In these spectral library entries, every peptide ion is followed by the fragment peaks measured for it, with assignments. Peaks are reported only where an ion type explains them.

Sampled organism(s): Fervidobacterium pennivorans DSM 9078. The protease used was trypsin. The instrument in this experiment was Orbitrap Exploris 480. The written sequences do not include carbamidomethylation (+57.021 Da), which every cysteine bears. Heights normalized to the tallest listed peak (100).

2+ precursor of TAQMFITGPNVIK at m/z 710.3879
120.081 100 immonium F
129.102 66 y1-H2O+
130.086 39 y1-NH3+
145.097 27 a2+
147.113 70 y1+
173.092 27 b2+
283.143 10 b3-H2O+
301.150 42 b3+
570.362 12 y5+
627.383 31 y6+
728.429 54 y7+
841.514 36 y8+
988.583 45 y9+
1119.619 31 y10+
Match confidence: near certain, 99%

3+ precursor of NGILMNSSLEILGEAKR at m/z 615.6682
144.076 24 a2+
172.072 100 b2+
175.118 45 y1+
199.180 56 internal IL-CO
201.123 18 internal SL
217.136 34 internal LM-CO
227.174 29 internal IL
245.131 15 internal LM
257.160 16 a3+
285.155 80 b3+
560.316 57 y5+
658.863 17 y12++
659.365 20 y12++ iso1
673.398 60 y6+
724.378 21 y13++
780.927 18 y14++
786.474 33 y7+
915.529 57 y8+
1028.615 38 y9+
1115.647 26 y10+
1202.681 19 y11+
1316.709 20 y12+
Match confidence: near certain, 99%

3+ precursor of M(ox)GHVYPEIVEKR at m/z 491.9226
136.076 50 immonium Y
175.119 60 y1+
266.166 22 y4++
303.214 51 y2+
413.196 20 a4+
432.257 52 y3+
435.756 19 y7++
441.191 27 b4+
531.325 100 y4+
540.257 16 b5-CH4SO+
604.254 68 b5+
644.409 48 y5+
773.458 22 y6+
830.347 43 b7+
870.503 22 y7+
Match confidence: near certain, 99%

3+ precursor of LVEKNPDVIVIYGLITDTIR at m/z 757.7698
136.076 27 immonium Y
175.118 13 y1+
185.165 18 a2+
213.159 18 b2+
215.138 4 internal IT
221.092 4 internal YG
249.159 8 internal IY-CO
277.153 4 internal IY
288.203 4 y2+
312.155 5 internal PDV
334.175 11 internal IYG
389.251 20 y3+
398.712 8 b7++
425.241 4 internal PDVI
448.248 19 b8++
504.276 15 y4+
504.789 25 b9++
554.321 18 b10++
605.324 38 y5+
610.867 4 b11++
718.408 39 y6+
796.416 18 b7+
831.492 25 y7+
888.514 100 y8+
895.486 71 b8+
991.541 4 b9-NH3+
1008.568 52 b9+
1051.576 75 y9+
1107.638 25 b10+
1164.660 35 y10+
1220.725 7 b11+
1263.734 9 y11+
Match confidence: near certain, 99%

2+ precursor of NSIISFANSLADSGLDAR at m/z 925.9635
120.081 74 immonium F
175.119 76 y1+
202.082 51 b2+
246.156 98 y2+
297.154 57 b3-H2O+
315.165 92 b3+
618.325 59 y6+
1118.547 61 y11+
1189.575 65 y12+
1336.636 41 y13+
1337.645 42 y13+ iso1
1423.686 100 y14+
1536.769 40 y15+
1537.769 43 y15+ iso1
Match confidence: near certain, 99%

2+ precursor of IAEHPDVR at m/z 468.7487
157.133 17 a2+
158.092 5 y1-NH3+
175.119 18 y1+
185.129 15 b2+
249.098 8 internal EH-H2O
267.108 12 internal EH
274.188 100 y2+
312.169 24 y5++
338.146 9 internal AEH
350.146 6 internal HPD
367.684 5 y6-H2O++
376.688 4 y6++
412.207 16 y7++
423.238 10 a4+
451.230 8 b4+
486.267 49 y4+
623.326 20 y5+
663.310 8 b6+
752.369 18 y6+
823.405 18 y7+
Match confidence: near certain, 99%